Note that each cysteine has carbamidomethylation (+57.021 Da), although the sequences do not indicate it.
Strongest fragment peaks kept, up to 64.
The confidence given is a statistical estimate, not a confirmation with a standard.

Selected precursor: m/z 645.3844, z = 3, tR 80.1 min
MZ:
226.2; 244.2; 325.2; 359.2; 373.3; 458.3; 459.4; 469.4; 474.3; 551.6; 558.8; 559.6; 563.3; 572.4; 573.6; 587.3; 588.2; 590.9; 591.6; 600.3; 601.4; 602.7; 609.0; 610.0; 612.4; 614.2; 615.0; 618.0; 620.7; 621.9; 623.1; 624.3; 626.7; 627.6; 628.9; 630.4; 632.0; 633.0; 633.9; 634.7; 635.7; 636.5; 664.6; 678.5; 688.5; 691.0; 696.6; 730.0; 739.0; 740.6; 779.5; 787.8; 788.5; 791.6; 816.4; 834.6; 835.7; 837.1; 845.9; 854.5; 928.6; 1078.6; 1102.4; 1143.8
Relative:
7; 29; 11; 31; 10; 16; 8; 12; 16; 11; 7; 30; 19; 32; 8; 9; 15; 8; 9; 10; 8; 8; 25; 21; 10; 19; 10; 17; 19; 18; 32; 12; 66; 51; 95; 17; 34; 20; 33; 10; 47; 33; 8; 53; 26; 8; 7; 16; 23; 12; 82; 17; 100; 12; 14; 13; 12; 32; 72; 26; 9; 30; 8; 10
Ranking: unassigned

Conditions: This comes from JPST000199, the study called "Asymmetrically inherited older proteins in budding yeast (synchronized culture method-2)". Taxonomy: Saccharomyces cerevisiae. Conditions of this sample: run type: fraction series; material: mother cells; time: one synchronized cell cycle from virgin G1 cells; fraction: 12. enzyme=trypsin. Acquired on LTQ Orbitrap. MS2 resolution: low (0.5 m/z tolerance).